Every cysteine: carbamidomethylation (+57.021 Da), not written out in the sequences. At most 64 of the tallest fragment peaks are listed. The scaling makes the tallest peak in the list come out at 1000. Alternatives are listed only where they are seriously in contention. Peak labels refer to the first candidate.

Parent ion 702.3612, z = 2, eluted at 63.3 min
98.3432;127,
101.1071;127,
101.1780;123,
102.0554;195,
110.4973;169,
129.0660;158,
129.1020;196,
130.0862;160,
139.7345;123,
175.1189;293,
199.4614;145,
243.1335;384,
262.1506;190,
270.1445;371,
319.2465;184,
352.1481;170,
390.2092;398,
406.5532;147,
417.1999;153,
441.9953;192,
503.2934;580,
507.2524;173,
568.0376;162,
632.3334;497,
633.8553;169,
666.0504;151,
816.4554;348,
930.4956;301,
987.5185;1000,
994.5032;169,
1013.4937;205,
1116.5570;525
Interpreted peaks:
102.0554 → imm(E)
175.1189 → y1
243.1335 → int(LE)
262.1506 → y2
270.1445 → b3-H2O
390.2092 → y3
417.1999 → b4
503.2934 → y4
632.3334 → y5
816.4554 → y7
930.4956 → y8
987.5185 → y9
1116.5570 → y10
Candidate sequences: {"SSLEGNLAEIQSR": "very high, 99%"}
Monoisotopic mass: 1402.7052 Da; Error: +1.9 ppm; Matched intensity: 63%; Bonds covered: 9 of 12; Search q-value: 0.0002; Stretches of unproven order: S1-L3, L7-A8

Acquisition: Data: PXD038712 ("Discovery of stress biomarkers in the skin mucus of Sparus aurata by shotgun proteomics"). This sample is of Sparus aurata origin. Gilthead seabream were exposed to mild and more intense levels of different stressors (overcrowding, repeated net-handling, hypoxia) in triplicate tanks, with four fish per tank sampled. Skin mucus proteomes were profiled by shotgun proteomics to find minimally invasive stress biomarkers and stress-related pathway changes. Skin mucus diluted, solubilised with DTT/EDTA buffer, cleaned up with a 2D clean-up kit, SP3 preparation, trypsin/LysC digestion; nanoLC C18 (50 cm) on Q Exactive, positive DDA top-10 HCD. The proteins underwent trypsin digestion. Acquisition instrument: Q Exactive.